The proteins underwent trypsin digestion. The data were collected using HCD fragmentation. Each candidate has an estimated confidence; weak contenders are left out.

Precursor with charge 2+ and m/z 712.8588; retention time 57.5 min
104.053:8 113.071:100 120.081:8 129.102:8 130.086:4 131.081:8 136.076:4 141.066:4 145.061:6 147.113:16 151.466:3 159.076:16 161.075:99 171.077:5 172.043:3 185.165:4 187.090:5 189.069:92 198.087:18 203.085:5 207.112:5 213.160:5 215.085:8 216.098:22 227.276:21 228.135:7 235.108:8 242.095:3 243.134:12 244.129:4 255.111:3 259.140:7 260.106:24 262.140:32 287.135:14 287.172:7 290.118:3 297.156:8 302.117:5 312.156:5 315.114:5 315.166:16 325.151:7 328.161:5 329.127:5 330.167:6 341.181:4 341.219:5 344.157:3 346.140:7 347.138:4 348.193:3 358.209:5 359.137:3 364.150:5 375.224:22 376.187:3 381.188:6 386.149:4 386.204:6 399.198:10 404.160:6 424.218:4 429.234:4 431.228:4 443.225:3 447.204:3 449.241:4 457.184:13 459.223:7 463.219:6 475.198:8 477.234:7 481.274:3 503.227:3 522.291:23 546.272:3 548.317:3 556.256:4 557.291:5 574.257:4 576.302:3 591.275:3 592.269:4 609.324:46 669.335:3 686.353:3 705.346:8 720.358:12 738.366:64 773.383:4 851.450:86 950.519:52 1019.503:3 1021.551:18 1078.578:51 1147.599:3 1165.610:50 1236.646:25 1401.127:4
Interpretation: GMASGAVIESFLDK
Conf.: 99%
Other contenders: none close
Calculated mass: 1423.7017 Da | Precursor mass error: +0.9 ppm | Cleavages seen: 12 of 13 | Stretches of unproven order: G1-M2
Interpreted peaks: 147.113 [y1], 262.140 [y2], 375.224 [y3], 522.291 [y4], 609.324 [y5], 738.366 [y6], 851.450 [y7], 950.519 [y8], 1021.551 [y9], 1078.578 [y10], 1165.610 [y11], 1236.646 [y12], 189.069 [b2], 260.106 [b3], 347.138 [b4], 404.160 [b5], 475.198 [b6], 129.102 [y1-H2O], 130.086 [y1-NH3], 244.129 [y2-H2O], 720.358 [y6-H2O], 1147.599 [y11-H2O], 242.095 [b3-H2O], 329.127 [b4-H2O], 386.149 [b5-H2O], 457.184 [b6-H2O], 556.256 [b7-H2O], 669.335 [b8-H2O], 161.075 [a2], 447.204 [a6], 131.081 [int(AS-CO)], 141.066 [int(AS-H2O)], 145.061 [int(SG)], 159.076 [int(AS)], 185.165 [int(VI-CO)], 198.087 [int(ASG-H2O)], 203.085 [int(MA)], 207.112 [int(SF-CO)], 213.160 [int(VI)], 216.098 [int(ASG)], 228.135 [int(GAV)], 235.108 [int(SF)], 243.134 [int(IE)], 287.135 [int(ASGA)], 290.118 [int(MAS)], 312.156 [int(IES-H2O)], 315.166 [int(SGAV)], 330.167 [int(IES)], 341.219 [int(GAVI)], 346.140 [int(ESF-H2O)], 348.193 [int(SFL)], 364.150 [int(ESF)], 376.187 [int(FLD)], 429.234 [int(VIES)], 463.219 [int(SFLD)], 477.234 [int(IESF)], 104.053 [imm. M], 120.081 [imm. F]